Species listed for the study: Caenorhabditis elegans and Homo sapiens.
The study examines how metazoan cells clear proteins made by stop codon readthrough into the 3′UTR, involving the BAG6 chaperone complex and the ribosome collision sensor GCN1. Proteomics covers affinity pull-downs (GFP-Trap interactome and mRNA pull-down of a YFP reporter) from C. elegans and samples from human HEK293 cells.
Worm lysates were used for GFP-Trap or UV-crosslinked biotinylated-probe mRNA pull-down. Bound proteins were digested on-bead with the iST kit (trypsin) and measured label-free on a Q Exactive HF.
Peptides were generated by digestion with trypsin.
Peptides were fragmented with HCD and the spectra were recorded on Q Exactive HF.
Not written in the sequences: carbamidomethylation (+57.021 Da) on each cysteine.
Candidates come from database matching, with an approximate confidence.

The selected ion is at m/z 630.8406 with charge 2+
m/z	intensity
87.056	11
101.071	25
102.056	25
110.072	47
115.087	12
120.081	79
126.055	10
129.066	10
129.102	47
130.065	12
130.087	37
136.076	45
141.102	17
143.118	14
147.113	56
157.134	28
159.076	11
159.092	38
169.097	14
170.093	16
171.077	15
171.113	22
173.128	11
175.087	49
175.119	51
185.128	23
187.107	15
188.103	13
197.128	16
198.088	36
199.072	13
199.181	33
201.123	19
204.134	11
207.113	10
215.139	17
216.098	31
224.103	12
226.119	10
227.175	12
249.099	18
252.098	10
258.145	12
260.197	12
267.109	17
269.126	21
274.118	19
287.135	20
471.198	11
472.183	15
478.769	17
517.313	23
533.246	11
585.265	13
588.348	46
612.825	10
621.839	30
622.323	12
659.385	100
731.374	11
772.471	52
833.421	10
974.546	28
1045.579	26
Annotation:
175.119 → y1
517.313 → y5
588.348 → y6
659.385 → y7
772.471 → y8
974.546 → y9
1045.579 → y10
216.098 → b2
287.135 → b3
478.769 → y9-H2O²⁺
198.088 → b2-H2O
199.072 → b2-NH3
269.126 → b3-H2O
471.198 → b4-H2O
472.183 → b4-NH3
585.265 → b5-NH3
101.071 → a1
188.103 → a2
621.839 → precursor-H2O²⁺
622.323 → precursor-NH3²⁺
129.066 → internal AG
157.134 → internal LA-CO
159.076 → internal SA
169.097 → internal SV-H2O
185.128 → internal LA
187.107 → internal SV
274.118 → internal AW[Oxidation]
159.092 → immonium W
Possible identities:
* QSAW[Oxidation]LAAGSVVR - good
Modifications: oxidation on W4 | Chemical formula: C55H89N17O17 | Precursor mass error: +3.5 ppm | Explained intensity: 49% | Backbone bonds with an ion: 7 of 11 | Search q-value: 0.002 | Order not shown by the fragments: Q1-S2, G8-V11